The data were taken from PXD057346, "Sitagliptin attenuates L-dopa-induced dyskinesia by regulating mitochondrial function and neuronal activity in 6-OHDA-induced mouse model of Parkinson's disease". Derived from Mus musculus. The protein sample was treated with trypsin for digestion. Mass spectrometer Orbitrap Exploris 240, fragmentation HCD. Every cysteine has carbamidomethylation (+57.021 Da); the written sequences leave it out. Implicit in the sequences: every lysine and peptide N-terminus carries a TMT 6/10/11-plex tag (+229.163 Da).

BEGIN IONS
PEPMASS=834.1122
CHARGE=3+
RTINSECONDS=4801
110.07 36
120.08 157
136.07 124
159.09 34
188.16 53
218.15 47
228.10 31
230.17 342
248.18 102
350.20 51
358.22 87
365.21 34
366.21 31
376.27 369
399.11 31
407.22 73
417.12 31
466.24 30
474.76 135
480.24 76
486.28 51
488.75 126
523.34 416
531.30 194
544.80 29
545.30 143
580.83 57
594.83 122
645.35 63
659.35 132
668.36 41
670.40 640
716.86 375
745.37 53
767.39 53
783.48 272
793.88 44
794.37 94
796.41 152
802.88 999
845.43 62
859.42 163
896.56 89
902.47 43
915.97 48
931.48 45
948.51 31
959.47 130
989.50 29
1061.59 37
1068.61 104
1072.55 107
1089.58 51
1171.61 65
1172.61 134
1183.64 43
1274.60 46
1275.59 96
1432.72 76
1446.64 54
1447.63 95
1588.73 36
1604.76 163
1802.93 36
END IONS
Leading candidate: QQGRNYIVEDGDIIFFK (99%)
Modifications: only the fixed ones | Molecular formula: C109[13C]8H180N26[15N]2O32 | Share of listed intensity explained: 77% | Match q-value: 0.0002 | Protein: Obg-like ATPase 1 (Ola1, Q9CZ30)
Explained peaks: immonium F = 120.08, immonium Y = 136.07, whole tag = 230.17, b4++ = 350.20, b1 = 358.22, y1 = 376.27, b5++ = 407.22, int EDGD = 417.12, b6-NH3++ = 480.24, b2 = 486.28, b6++ = 488.75, y2 = 523.34, b7++ = 545.30, b8++ = 594.83, b9++ = 659.35, y3 = 670.40, b10++ = 716.86, b11++ = 745.37, y4 = 783.48, b12-H2O++ = 793.88, b12-NH3++ = 794.37, b5-NH3 = 796.41, b12++ = 802.88, b13++ = 859.42, y5 = 896.56, b14++ = 915.97, b6-NH3 = 959.47, b15++ = 989.50, a7 = 1061.59, y7 = 1068.61, b7-NH3 = 1072.55, b7 = 1089.58, y8 = 1183.64, b10 = 1432.72, b12 = 1604.76